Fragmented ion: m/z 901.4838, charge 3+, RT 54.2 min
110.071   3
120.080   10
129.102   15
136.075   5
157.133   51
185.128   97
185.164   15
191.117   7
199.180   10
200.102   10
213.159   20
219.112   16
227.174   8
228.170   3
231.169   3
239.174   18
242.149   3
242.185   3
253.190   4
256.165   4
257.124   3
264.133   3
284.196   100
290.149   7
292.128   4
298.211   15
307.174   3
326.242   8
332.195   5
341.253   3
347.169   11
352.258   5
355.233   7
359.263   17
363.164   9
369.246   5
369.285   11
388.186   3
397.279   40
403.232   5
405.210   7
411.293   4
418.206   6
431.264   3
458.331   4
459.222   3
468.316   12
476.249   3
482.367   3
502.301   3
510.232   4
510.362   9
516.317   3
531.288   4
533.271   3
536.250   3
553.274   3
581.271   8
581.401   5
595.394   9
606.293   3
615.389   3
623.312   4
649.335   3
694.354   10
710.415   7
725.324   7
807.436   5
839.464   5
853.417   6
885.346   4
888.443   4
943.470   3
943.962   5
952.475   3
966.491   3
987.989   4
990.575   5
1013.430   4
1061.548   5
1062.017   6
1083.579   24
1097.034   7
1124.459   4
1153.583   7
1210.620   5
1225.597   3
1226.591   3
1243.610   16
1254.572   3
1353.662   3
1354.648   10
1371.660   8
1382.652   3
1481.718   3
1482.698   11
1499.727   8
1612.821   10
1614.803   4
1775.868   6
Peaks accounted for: 110.071 is imm H; 120.080 is imm F; 136.075 is imm Y; 157.133 is a2+; 185.128 is b2+; 191.117 is int AF-CO; 199.180 is int LI-CO; 200.102 is int AQ; 213.159 is y2-H2O+; 219.112 is int AF; 227.174 is int LI; 228.170 is int VK; 231.169 is y2+; 242.149 is int LQ; 242.185 is int KL; 257.124 is int QQ; 264.133 is int QY-CO; 284.196 is b3+; 290.149 is int AFA; 292.128 is int QY; 298.211 is int LIA; 326.242 is int LVL; 332.195 is int IAF; 341.253 is y3-H2O+; 347.169 is int FAQ; 359.263 is y3+; 363.164 is int AQY; 369.285 is a4+; 397.279 is b4+; 403.232 is int IAFA; 405.210 is int QYL; 418.206 is int AFAQ; 458.331 is y4+; 476.249 is int AQYL; 482.367 is a5+; 510.232 is int FAQY; 510.362 is b5+; 533.271 is int QYLQ; 581.401 is b6+; 595.394 is y5+; 710.415 is y6+; 725.324 is int PFEDHV; 839.464 is y7+; 888.443 is y14++; 943.470 is y15-H2O++; 943.962 is y15-NH3++; 952.475 is y15++; 987.989 is y16++; 1083.579 is y9+; 1097.034 is y18++; 1153.583 is y19++; 1225.597 is y10-H2O+; 1226.591 is y10-NH3+; 1243.610 is y10+; 1353.662 is y11-H2O+; 1354.648 is y11-NH3+; 1371.660 is y11+; 1481.718 is y12-H2O+; 1482.698 is y12-NH3+; 1499.727 is y12+; 1612.821 is y13+; 1775.868 is y14+
First choice: ALVLIAFAQYLQQC[Carbamidomethyl]PFEDHVKLV - confident, 99%
Mods: carbamidomethylation on C14
Elemental formula: C127H196N30O33S
Monoisotopic mass: 2701.4302 Da
Intensity explained: 78%
Bond coverage: 19 of 22
Protein match: Albumin (ALB, P02768)
Location: 45-67
Taxon: Homo sapiens
Precursor neutral mass: 2701.430 Da
Stretches of unproven order: A1-L2, P15-F16, L22-V23

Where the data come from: The analysed material came from Homo sapiens. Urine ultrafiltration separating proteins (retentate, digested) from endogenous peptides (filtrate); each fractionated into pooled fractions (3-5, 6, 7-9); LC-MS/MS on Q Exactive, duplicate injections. Which fragmentation method? HCD.